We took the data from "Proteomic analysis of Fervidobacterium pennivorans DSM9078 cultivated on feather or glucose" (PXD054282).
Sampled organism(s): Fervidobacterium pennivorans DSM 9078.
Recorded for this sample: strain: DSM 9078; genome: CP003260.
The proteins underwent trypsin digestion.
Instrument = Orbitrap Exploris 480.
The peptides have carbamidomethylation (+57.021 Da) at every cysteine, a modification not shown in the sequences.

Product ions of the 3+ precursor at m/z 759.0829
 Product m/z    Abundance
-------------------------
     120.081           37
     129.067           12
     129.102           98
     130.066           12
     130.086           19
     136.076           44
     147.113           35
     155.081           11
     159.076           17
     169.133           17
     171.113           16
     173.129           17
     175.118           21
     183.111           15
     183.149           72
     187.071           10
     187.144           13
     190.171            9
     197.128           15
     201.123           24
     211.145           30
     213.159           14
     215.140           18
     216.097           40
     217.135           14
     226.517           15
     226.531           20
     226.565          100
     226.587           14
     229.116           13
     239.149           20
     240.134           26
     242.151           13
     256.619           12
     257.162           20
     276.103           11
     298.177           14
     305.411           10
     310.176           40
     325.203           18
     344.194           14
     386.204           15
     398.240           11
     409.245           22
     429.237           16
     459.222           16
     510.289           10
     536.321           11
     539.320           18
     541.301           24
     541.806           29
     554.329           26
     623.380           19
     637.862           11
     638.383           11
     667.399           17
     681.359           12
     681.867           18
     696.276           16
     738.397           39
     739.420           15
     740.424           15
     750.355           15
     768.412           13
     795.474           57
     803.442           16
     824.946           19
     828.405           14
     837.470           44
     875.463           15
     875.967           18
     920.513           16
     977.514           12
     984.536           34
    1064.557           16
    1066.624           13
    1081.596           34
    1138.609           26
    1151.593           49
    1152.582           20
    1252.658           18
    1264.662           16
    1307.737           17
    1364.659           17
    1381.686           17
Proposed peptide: KQPVTLQVENGPFVDTIVYK, confident, 99%
Formula: C105H167N25O31
Error: +0.4 ppm
Share of listed intensity explained: 47%
Backbone bonds with an ion: 14 of 19
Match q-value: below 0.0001
Protein match: ABC-type dipeptide transport system, periplasmic component (Ferpe_1462, H9UDD8)
Location: 252-271
Taxon: Fervidobacterium pennivorans
Measured neutral mass: 2274.227 Da
Residues the ladder does not order: K1-Q2, P3-T5, L6-Q7, T16-I17
Identified fragments:
  120.081 b(2)-H2O(2+)
  129.102 y(1)-H2O
  130.086 y(1)-NH3
  136.076 Imm-Y
  147.113 y(1)
  239.149 b(2)-H2O
  240.134 b(2)-NH3
  257.162 b(2)
  298.177 PVT internal
  310.176 y(2)
  325.203 b(6)-H2O(2+)
  398.240 b(7)(2+)
  409.245 y(3)
  429.237 VDTI internal
  459.222 PFVD internal
  536.321 b(5)-H2O
  539.320 PVTLQ internal
  541.301 y(9)(2+)
  541.806 y(9)(2+) isotope
  554.329 b(5)
  623.380 y(5)
  638.383 PVTLQV internal
  738.397 y(6)
  795.474 b(7)
  837.470 y(7)
  984.536 y(8)
  1064.557 y(9)-NH3
  1081.596 y(9)
  1138.609 y(10)
  1252.658 y(11)
  1364.659 y(12)-NH3
  1381.686 y(12)